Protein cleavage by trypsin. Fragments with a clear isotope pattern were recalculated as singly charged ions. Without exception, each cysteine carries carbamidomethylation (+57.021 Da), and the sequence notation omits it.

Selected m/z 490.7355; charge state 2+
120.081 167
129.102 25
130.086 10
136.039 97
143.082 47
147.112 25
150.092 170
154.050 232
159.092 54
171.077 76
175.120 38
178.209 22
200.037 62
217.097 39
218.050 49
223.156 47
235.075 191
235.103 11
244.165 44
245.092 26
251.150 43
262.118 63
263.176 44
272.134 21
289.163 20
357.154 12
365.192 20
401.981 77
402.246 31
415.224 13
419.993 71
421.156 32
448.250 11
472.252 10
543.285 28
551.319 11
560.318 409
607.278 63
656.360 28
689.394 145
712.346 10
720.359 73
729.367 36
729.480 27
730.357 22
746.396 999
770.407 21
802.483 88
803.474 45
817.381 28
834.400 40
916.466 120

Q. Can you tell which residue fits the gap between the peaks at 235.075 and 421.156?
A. With a residue mass of 186.079, tryptophan (W) matches the gap of 186.081.

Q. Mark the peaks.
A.
| m/z | ion |
|---|---|
| 175.120 | y1 +R |
| 289.163 | y2 +N |
| 402.246 | y3 +L |
| 560.318 | y5 +AS |
| 746.396 | y6 +W |
| 235.075 | b2 +SM(ox) |
| 421.156 | b3 +W |
| 272.134 | y2-NH3 |
| 472.252 | y4-NH3 |
| 543.285 | y5-NH3 |
| 729.367 | y6-NH3 |
| 365.192 | y6-NH3++ |
| 171.077 | b2-CH4SO |
| 159.092 | W immonium |

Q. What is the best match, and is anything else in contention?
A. SM(ox)WASLNR
Confidence: 98%
Not ruled out: none close

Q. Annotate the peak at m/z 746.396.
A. The peak at m/z 746.396 is assigned to y6, which represents the last 6 residues (WASLNR), charge 1+.

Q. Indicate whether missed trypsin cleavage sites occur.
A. Zero.

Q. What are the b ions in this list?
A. b2 and b3.